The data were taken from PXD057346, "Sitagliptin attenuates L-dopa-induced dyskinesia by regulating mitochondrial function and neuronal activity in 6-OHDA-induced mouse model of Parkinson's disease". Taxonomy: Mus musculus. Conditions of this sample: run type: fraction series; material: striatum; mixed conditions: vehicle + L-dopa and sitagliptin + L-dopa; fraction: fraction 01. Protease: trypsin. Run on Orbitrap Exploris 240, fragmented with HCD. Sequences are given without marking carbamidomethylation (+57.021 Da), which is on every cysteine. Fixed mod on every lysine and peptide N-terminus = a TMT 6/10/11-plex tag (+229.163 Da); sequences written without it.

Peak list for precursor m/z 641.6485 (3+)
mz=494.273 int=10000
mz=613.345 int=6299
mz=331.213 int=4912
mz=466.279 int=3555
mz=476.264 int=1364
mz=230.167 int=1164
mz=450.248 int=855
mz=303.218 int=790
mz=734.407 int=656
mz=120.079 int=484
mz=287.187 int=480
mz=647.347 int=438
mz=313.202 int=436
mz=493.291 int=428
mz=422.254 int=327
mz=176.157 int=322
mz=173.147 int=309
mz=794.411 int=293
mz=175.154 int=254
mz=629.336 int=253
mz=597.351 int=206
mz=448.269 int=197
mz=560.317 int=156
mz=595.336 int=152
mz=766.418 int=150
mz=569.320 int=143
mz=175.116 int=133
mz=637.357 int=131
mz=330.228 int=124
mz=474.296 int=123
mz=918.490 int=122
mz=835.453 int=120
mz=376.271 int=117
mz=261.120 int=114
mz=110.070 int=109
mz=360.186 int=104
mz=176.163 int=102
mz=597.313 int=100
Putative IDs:
  TAGTSFM[Oxidation]M[Oxidation]TPYVVTR, 0.99
Mods: oxidation on M7 and oxidation on M8
Molecular formula: C81[13C]4H136N19[15N]O26S2
Monoisotopic mass: 1921.9481 Da
Matched intensity: 28%
Bonds covered: 9 of 14
Stretches of unproven order: A2-T4, V12-T14
Assigned peaks:
mz=494.273 int=10000 ?
mz=613.345 int=6299 ?
mz=331.213 int=4912 b1
mz=466.279 int=3555 ?
mz=476.264 int=1364 ?
mz=230.167 int=1164 whole tag
mz=450.248 int=855 ?
mz=303.218 int=790 a1
mz=734.407 int=656 y6
mz=120.079 int=484 Imm-F
mz=287.187 int=480 ?
mz=647.347 int=438 b5
mz=313.202 int=436 ?
mz=493.291 int=428 ?
mz=422.254 int=327 ?
mz=176.157 int=322 ?
mz=173.147 int=309 ?
mz=794.411 int=293 b6
mz=175.154 int=254 ?
mz=629.336 int=253 b5-H2O
mz=597.351 int=206 ?
mz=448.269 int=197 ?
mz=560.317 int=156 b4
mz=595.336 int=152 ?
mz=766.418 int=150 a6
mz=569.320 int=143 ?
mz=175.116 int=133 y1
mz=637.357 int=131 y5
mz=330.228 int=124 ?
mz=474.296 int=123 y4
mz=918.490 int=122 y8-CH4SO
mz=835.453 int=120 y7
mz=376.271 int=117 ?
mz=261.120 int=114 ?
mz=110.070 int=109 ?
mz=360.186 int=104 int PYV
mz=176.163 int=102 ?
mz=597.313 int=100 ?